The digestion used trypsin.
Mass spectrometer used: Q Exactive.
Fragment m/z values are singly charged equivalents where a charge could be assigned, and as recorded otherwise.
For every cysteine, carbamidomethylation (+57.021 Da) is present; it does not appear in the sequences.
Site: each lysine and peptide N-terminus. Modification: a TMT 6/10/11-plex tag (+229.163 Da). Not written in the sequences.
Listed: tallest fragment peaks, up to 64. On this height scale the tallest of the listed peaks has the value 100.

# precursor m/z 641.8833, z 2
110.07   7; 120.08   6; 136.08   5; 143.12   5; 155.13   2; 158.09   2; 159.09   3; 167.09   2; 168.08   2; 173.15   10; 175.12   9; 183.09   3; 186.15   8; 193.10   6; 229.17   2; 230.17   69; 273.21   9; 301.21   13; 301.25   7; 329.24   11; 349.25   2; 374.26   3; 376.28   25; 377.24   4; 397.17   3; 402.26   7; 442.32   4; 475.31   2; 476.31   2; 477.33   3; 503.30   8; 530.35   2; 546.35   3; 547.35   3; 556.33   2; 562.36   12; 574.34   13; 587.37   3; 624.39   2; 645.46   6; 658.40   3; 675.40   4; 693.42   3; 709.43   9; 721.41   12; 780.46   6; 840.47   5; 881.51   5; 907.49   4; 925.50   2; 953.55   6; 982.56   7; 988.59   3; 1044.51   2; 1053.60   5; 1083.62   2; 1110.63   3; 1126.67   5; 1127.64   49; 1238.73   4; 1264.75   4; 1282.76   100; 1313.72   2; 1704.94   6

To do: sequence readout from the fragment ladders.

Precursor (2+) at m/z 641.8833: neutral mass 1281.752 Da.

From the C-terminus, the y series, with water plus one proton (19.018) as its origin:
y1 376.28: +357.26 = K(+229.16)
y2 562.36: +186.08 = W
y3 709.43: +147.07 = F
y4 780.46: +71.03 = A
y5 881.51: +101.05 = T
y6 982.56: +101.05 = T
Interval from the last y ion to the full peptide (MH+): 300.20 = A with the terminal +229.16

b ladder from the N-terminus, baseline proton = 1.007:
b1 301.21: +300.20 = A with the terminal +229.16
b2 402.26: +101.05 = T
b3 503.30: +101.04 = T
b4 574.34: +71.04 = A
b5 721.41: +147.07 = F
b6 907.49: +186.08 = W
What is left from the last b ion to MH+ less water: 357.26 = K(+229.16)

Matched peptide: ATTAFWK. Calculated mass: 1281.749 Da.

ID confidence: high, 99%
Assignments: 376.28 y1, 562.36 y2, 709.43 y3, 780.46 y4, 881.51 y5, 982.56 y6, 301.21 b1, 402.26 b2, 503.30 b3, 574.34 b4, 721.41 b5, 907.49 b6, 556.33 b4-H2O, 273.21 a1, 374.26 a2, 475.31 a3, 546.35 a4, 693.42 a5, 1282.76 prec, 120.08 imm F, 159.09 imm W, 230.17 cleaved tag